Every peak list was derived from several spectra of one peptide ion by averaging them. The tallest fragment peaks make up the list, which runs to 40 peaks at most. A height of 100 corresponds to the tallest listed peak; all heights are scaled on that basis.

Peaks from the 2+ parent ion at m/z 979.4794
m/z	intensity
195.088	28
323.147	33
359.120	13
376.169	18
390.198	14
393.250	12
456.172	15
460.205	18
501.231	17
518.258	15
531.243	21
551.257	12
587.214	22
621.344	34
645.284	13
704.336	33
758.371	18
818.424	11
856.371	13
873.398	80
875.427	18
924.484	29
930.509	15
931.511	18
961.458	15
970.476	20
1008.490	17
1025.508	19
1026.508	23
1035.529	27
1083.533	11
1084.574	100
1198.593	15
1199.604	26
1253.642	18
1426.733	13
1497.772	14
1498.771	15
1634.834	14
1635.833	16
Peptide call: GHQHAN[+0.9840]LDPLGLWQQDK
Assignment confidence: high, 95%
Also possible: GHQHANLDPLGLWQ[+0.9840]QDK - very low, 5%
Mods: deamidation on N6
Molecular formula: C86H128N26O27
Backbone bonds with an ion: 9 of 16
Protein: 2-oxoglutarate dehydrogenase E1 component (sucA, P0AFG3)
Protein positions: 103-119
Taxon: Escherichia coli
Fragment ions under the best match: 1084.574 (y9); 323.147 (b3); 704.336 (y5); 195.088 (b2); 1199.604 (y10); 531.243 (b5); 970.476 (prec-H2O^2+); 460.205 (b4); 501.231 (y4-NH3); 1498.771 (y13); 518.258 (y4); 390.198 (y3); 856.371 (b8-H2O)

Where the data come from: Sample: Escherichia coli. Precursors were fragmented using HCD.